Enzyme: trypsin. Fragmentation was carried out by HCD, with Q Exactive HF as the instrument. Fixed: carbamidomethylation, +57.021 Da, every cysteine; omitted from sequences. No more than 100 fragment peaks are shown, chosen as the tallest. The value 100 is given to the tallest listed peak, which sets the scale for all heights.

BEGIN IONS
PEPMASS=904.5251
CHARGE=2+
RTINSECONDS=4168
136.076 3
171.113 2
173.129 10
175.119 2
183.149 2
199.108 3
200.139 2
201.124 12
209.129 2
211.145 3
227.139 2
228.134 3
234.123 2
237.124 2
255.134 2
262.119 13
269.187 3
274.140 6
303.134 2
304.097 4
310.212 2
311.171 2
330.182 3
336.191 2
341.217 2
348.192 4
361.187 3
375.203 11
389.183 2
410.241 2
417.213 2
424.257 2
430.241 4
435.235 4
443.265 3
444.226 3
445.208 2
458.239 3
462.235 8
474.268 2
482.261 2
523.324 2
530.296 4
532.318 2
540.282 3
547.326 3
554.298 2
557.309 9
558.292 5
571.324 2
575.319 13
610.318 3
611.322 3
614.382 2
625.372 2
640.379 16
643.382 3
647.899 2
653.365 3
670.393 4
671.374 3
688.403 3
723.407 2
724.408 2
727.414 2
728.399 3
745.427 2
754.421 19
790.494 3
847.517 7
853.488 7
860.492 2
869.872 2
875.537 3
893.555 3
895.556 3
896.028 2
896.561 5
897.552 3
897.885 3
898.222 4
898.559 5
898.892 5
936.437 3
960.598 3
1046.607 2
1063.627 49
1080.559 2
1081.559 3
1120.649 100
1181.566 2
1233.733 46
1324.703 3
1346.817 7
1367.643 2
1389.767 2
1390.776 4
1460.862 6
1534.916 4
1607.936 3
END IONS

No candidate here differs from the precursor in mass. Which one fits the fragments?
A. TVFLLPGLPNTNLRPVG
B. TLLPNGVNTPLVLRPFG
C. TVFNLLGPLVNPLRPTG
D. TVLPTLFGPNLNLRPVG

Answer: C (TVFNLLGPLVNPLRPTG). Compare the matched b and y ions: 4 for A, 3 for B, 19 for C and 2 for D.

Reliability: confident, 99%
Labelled peaks:
mz,ion
171.113,internal-LG
173.129,a_2
183.149,internal-PL-CO
199.108,internal-PT
200.139,internal-NL-CO
201.124,b_2
211.145,internal-PL
228.134,internal-NL
234.123,internal-FN-CO
262.119,internal-FN
274.140,y_3
310.212,internal-PLV
311.171,internal-VNP
330.182,b_3-H2O
341.217,internal-NLL
348.192,b_3
361.187,internal-VFN
375.203,internal-FNL
424.257,internal-PLVN
430.241,y_4
444.226,b_4-H2O
445.208,b_4-NH3
462.235,b_4
474.268,internal-VFNL
532.318,y_10(2+)
547.326,a_5
557.309,b_5-H2O
558.292,b_5-NH3
575.319,b_5
640.379,y_6
670.393,b_6-H2O
671.374,b_6-NH3
688.403,b_6
727.414,b_7-H2O
728.399,b_7-NH3
745.427,b_7
754.421,y_7
853.488,y_8
1046.607,y_10-NH3
1063.627,y_10
1120.649,y_11
1233.733,y_12
1346.817,y_13
1460.862,y_14
1534.916,b_14
1607.936,y_15